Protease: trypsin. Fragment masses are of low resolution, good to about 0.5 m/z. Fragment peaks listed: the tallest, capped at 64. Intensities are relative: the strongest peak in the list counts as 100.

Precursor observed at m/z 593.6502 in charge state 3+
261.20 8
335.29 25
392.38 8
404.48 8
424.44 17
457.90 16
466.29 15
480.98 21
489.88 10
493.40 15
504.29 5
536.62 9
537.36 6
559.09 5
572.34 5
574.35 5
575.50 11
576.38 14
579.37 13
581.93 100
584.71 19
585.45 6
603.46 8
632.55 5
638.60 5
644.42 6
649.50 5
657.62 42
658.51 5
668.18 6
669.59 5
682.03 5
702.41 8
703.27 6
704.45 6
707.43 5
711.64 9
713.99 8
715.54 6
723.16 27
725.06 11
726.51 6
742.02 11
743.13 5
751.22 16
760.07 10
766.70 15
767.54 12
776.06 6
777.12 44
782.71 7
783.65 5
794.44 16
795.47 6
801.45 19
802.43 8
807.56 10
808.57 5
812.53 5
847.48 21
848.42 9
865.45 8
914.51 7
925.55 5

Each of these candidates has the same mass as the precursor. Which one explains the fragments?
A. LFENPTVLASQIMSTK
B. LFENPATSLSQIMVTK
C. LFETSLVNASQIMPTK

(A)

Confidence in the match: very high
Fragment matches:
* 335.29 = y3 +STK
* 466.29 = y4 +M
* 579.37 = y5 +I
* 707.43 = y6 +Q
* 794.44 = y7 +S
* 865.45 = y8 +A
* 489.88 = y9^2+ +L
* 638.60 = y12^2+ +PTV
* 760.07 = y14^2+ +EN
* 261.20 = b2 +LF
* 504.29 = b4 +EN
* 702.41 = b6 +PT
* 801.45 = b7 +V
* 914.51 = b8 +L
* 457.90 = b8^2+
* 493.40 = b9^2+ +A
* 657.62 = b12^2+ +SQI
* 723.16 = b13^2+ +M
* 766.70 = b14^2+ +S
* 847.48 = y8-H2O
* 424.44 = y8-H2O^2+
* 480.98 = y9-H2O^2+
* 795.47 = y7 isotope
* 802.43 = b7 isotope
* 848.42 = y8-H2O isotope